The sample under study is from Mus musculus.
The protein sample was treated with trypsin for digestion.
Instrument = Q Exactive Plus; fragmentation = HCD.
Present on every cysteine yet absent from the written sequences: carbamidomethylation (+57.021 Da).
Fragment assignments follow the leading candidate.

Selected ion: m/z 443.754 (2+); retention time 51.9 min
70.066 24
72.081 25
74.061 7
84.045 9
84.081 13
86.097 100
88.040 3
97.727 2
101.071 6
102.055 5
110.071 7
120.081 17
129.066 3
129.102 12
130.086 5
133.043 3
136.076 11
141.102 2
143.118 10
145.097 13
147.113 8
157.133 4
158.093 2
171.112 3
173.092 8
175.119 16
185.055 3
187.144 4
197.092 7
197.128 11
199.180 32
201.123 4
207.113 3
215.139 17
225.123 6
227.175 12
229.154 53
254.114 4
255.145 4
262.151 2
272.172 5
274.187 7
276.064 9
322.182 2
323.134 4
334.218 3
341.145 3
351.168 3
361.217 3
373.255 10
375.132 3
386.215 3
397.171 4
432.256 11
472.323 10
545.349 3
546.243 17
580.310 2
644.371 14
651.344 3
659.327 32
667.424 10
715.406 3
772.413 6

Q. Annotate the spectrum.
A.
86.097 imm. L/I
72.081 imm. V
215.139 a2
175.119 y1
644.371 y6
472.323 y4
373.255 y3
84.045 imm. E-H2O
274.187 y2
225.123 b2-H2O
102.055 a1
397.171 b4-H2O
88.040 imm. D
158.093 y1-NH3

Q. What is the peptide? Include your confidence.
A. ELGDVVVR [high]
Further peaks fit a co-eluting peptide: LLLCNPR, 2+, precursor 443.25. Ions: b2 227.175, y2 272.172, y3 386.215, y4 546.243, y5 659.327, y6 772.413